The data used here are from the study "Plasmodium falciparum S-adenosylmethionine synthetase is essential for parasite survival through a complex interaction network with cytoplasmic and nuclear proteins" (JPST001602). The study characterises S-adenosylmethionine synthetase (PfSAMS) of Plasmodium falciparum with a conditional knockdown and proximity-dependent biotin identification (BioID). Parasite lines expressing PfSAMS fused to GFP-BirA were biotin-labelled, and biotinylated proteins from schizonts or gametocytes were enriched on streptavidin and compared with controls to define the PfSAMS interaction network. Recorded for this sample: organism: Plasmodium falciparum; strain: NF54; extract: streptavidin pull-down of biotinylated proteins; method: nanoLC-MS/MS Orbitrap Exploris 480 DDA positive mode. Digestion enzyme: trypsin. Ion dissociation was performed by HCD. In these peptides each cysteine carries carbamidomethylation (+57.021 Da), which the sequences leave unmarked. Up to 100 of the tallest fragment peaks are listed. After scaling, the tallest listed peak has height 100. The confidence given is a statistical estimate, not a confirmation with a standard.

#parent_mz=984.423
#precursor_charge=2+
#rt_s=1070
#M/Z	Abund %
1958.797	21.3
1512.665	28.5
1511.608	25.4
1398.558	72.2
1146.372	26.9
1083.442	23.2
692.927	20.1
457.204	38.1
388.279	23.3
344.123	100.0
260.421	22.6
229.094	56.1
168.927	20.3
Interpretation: NNDIISNNNNNDYNSDK
Reliability: 0.90
Modifications: none
Molecular formula: C77H118N26O35
Monoisotopic mass: 1966.8253 Da
Explained intensity: 61%
Observed mass: 1966.831 Da
Annotation:
- b2, 229.094
- b3, 344.123
- b4, 457.204
- y9, 1083.442
- y12, 1398.558